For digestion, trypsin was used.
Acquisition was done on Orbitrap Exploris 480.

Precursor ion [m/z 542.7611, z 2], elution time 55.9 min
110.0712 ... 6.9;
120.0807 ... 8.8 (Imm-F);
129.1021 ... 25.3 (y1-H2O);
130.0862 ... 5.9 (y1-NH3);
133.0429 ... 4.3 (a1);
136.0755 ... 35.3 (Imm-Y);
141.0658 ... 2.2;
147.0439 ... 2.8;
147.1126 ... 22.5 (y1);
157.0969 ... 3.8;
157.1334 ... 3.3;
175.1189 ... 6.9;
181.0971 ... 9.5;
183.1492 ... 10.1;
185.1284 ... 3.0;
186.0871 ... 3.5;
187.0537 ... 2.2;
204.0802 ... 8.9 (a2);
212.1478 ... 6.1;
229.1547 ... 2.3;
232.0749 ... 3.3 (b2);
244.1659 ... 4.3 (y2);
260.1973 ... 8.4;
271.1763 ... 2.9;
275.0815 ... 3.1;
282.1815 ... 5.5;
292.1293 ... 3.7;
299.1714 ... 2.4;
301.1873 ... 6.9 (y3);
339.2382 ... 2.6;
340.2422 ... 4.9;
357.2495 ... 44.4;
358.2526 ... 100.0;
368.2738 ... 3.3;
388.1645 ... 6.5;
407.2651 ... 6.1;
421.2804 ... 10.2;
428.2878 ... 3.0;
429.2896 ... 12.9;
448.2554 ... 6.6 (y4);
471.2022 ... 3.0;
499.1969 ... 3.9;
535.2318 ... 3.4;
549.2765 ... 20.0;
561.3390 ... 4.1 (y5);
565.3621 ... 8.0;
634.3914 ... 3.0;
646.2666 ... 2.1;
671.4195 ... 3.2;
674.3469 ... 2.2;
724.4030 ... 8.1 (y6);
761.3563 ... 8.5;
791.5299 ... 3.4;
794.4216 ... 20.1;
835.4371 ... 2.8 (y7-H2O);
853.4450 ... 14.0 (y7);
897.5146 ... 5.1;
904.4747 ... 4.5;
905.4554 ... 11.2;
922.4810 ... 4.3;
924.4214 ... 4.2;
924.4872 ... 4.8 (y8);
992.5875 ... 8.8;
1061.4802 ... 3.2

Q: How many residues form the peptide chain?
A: The peptide has 9 residues.

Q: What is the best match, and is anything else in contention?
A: C[+57.0215]AEYLFGPK, 0.99
Likely also present: YQC[+57.0215]NIFLK, 2+, precursor 543.28. Ions: y2 260.1973, b2 292.1293, y3 407.2651, y5 634.3914, y6 794.4216, y7 922.4810